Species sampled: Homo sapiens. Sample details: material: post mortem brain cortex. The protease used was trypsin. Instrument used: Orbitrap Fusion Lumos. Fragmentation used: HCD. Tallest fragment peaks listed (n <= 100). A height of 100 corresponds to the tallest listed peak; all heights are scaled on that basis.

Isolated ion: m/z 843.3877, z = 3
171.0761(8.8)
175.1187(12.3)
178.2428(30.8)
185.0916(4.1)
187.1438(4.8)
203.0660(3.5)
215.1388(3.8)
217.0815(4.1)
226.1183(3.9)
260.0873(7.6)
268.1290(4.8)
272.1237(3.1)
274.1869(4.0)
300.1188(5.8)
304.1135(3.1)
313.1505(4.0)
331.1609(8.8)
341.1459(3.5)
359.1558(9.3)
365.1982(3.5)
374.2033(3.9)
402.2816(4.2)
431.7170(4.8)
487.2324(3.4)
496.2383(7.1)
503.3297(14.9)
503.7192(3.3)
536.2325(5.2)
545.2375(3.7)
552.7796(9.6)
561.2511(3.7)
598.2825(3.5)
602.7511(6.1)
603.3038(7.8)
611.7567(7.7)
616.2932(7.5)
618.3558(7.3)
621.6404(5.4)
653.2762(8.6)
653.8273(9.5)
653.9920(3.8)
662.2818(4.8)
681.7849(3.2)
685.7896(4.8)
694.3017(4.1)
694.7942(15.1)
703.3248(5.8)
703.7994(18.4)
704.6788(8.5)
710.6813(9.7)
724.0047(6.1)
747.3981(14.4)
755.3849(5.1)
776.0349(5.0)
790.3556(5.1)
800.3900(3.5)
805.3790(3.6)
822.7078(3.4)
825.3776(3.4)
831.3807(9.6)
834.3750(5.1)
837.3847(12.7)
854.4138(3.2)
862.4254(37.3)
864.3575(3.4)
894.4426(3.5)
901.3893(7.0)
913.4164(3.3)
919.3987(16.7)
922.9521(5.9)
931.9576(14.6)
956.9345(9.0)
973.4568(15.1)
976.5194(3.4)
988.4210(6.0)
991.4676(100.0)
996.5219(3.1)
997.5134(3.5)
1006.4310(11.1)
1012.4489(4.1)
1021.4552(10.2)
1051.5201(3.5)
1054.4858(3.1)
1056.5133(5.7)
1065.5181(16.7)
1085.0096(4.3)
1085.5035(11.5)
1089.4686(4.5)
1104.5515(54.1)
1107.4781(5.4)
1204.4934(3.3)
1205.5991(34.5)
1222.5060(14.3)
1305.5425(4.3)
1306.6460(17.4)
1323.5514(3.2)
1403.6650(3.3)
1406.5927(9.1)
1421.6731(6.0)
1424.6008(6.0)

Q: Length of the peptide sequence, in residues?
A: 23 residues in total.

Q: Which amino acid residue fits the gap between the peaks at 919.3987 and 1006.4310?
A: The difference is 87.0323, which corresponds to serine (S), residue mass 87.0320.

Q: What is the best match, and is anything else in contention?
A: SDGVKESSESTN(+0.98)TTIEDEDTKVR, 0.99

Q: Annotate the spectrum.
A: 175.1187: y1; 274.1869: y2; 402.2816: y3; 503.3297: y4; 618.3558: y5; 747.3981: y6; 374.2033: y6^2; 862.4254: y7; 431.7170: y7^2; 991.4676: y8; 496.2383: y8^2; 1104.5515: y9; 552.7796: y9^2; 1205.5991: y10; 603.3038: y10^2; 1306.6460: y11; 653.8273: y11^2; 1421.6731: y12; 805.3790: y14^2; 913.4164: y16^2; 956.9345: y17^2; 1021.4552: y18^2; 1085.5035: y19^2; 776.0349: y21^3; 203.0660: b2; 260.0873: b3; 359.1558: b4; 616.2932: b6; 703.3248: b7; 790.3556: b8; 919.3987: b9; 1006.4310: b10; 503.7192: b10^2; 1107.4781: b11; 1222.5060: b12; 611.7567: b12^2; 1323.5514: b13; 662.2818: b13^2; 1424.6008: b14; 365.1982: y6-H2O^2; 973.4568: y8-H2O; 487.2324: y8-H2O^2; 1403.6650: y12-H2O; 1012.4489: y18-H2O^2; 341.1459: b4-H2O; 598.2825: b6-H2O; 901.3893: b9-H2O; 988.4210: b10-H2O; 1089.4686: b11-H2O; 545.2375: b11-H2O^2; 1204.4934: b12-H2O; 602.7511: b12-H2O^2; 1305.5425: b13-H2O; 653.2762: b13-H2O^2; 1406.5927: b14-H2O; 703.7994: b14-H2O^2; 331.1609: a4; 837.3847: parent-H2O^3; 187.1438: internal-TI-CO; 215.1388: internal-TI; 217.0815: internal-ES; 272.1237: internal-DGV; 304.1135: internal-ESS